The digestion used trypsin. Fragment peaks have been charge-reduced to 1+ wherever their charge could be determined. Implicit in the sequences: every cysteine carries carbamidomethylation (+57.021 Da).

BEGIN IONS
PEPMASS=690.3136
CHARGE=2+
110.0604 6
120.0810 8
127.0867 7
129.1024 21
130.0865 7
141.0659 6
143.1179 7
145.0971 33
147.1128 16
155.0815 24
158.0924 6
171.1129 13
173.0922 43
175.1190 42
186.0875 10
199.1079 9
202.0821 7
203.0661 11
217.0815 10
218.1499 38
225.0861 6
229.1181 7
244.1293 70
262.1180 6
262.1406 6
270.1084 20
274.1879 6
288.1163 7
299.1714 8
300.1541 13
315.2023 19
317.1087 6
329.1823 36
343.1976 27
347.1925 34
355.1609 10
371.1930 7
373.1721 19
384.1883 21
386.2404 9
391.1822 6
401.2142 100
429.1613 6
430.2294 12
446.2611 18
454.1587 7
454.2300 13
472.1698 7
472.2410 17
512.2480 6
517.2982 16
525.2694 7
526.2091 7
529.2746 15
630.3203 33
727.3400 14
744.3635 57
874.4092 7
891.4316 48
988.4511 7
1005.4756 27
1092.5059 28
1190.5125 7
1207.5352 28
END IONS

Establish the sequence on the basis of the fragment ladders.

Neutral mass 1378.613 Da (precursor m/z 690.3136, 2+).

Starting from water plus a proton (19.018), the y series reads from the C-terminus:
y1 175.1190: +156.1012 = R
y3 401.2142: +226.0952 = a gap, perhaps E + P
y4 529.2746: +128.0604 = Q
y5 630.3203: +101.0457 = T
y6 744.3635: +114.0432 = N
y7 891.4316: +147.0681 = F
y8 1005.4756: +114.0440 = N
y9 1092.5059: +87.0303 = S
y10 1207.5352: +115.0293 = D
From the final y ion to the full peptide (MH+): 172.08 = a gap, perhaps A + T

b series from the N-terminal end, starting value H+ (1.007):
b2 173.0922: +172.0849 = a gap, perhaps A + T
b3 288.1163: +115.0241 = D

Partial sequence: [gap 172.0849]DSNFNTQ[gap 226.0952]R.

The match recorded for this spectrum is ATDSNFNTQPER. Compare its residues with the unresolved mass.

- AT: calculated 172.085, observed 172.0849
- PE: calculated 226.095, observed 226.0952
Peptide mass: 1378.611 Da (calculated).

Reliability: 99%
Assignments:
imm. F 120.0810
a_2 145.0971
b_2-H2O 155.0815
y_1-NH3 158.0924
b_2 173.0922
y_1 175.1190
int SN 202.0821
int DS 203.0661
int TD 217.0815
int NF 262.1180
b_3-H2O 270.1084
b_3 288.1163
int DSN 317.1087
int QPE 355.1609
y_3-NH3 384.1883
y_3 401.2142
b_5-NH3 472.1698
y_4-NH3 512.2480
y_4 529.2746
y_5 630.3203
y_6-NH3 727.3400
y_6 744.3635
y_7-NH3 874.4092
y_7 891.4316
y_8-NH3 988.4511
y_8 1005.4756
y_9 1092.5059
y_10-NH3 1190.5125
y_10 1207.5352